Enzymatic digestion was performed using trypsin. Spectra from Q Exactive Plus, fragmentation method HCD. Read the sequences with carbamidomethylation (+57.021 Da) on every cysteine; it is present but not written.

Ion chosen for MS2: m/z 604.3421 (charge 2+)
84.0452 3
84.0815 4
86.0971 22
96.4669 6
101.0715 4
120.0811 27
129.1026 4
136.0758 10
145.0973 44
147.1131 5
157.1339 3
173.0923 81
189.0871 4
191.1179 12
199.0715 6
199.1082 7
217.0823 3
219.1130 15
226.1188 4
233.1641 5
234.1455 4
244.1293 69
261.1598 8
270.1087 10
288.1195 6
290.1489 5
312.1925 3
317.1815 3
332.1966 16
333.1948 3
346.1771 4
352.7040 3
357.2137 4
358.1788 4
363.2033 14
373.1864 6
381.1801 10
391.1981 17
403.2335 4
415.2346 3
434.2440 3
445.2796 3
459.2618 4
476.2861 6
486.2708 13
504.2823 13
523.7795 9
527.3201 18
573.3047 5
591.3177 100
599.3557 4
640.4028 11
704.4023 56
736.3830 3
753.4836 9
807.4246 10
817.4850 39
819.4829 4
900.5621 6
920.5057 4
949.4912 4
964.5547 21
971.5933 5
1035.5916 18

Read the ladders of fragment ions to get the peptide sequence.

At charge 2+, a precursor m/z of 604.3421 gives a neutral mass of 1206.670 Da.

y ions in order from the C-terminus, measured from water plus a proton (19.018):
y1 147.1131: +128.0953 = K
y2 234.1455: +87.0324 = S
y3 381.1801: +147.0346 = M(+15.99)
y5 591.3177: +210.1376 = possibly L/I + P (order not shown)
y6 704.4023: +113.0846 = L/I
y7 817.4850: +113.0827 = L/I
y8 964.5547: +147.0697 = F
y9 1035.5916: +71.0369 = A
Mass difference, last y ion to MH+: 172.09 = possibly A + T (order not shown)

b ladder from the N-terminus, baseline proton = 1.007:
b2 173.0923: +172.0850 = possibly A + T (order not shown)
b3 244.1293: +71.0370 = A
b4 391.1981: +147.0688 = F
b5 504.2823: +113.0842 = L/I

Sequence with mass gaps: [172.0850]AFLL[210.1376]M(ox)SK. L stands for leucine or isoleucine, which have the same mass.

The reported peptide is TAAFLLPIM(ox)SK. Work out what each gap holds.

172.0850: TA, 172.085 by calculation
210.1376: PI, 210.137 by calculation
Its calculated mass is 1206.668 Da, and the precursor gives 1206.670.

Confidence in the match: confident
Fragment annotation: y5 at 591.3177, b2 at 173.0923, b3 at 244.1293, y6 at 704.4023, a2 at 145.0973, y7 at 817.4850, imm(F) at 120.0811, imm(L/I) at 86.0971, y8 at 964.5547, y5-CH4SO at 527.3201, y9 at 1035.5916, b4 at 391.1981, int. AFL at 332.1966, int. AF at 219.1130, a4 at 363.2033, b5 at 504.2823, b5-H2O at 486.2708, int. AF-CO at 191.1179, y6-CH4SO at 640.4028, y3 at 381.1801, y7-CH4SO at 753.4836, int. FL at 261.1598, y8-CH4SO at 900.5621, a5 at 476.2861, b4-H2O at 373.1864, y5-H2O at 573.3047, y9-CH4SO at 971.5933, int. AAF at 290.1489, y1 at 147.1131, int. FL-CO at 233.1641, int. PIM(ox) at 358.1788, b6-H2O at 599.3557, y1-H2O at 129.1026, int. AAFL at 403.2335, b3-H2O at 226.1188, imm(K-NH3) at 84.0815, y2 at 234.1455, y6^2+ at 352.7040, y3-CH4SO at 317.1815, int. AFLL at 445.2796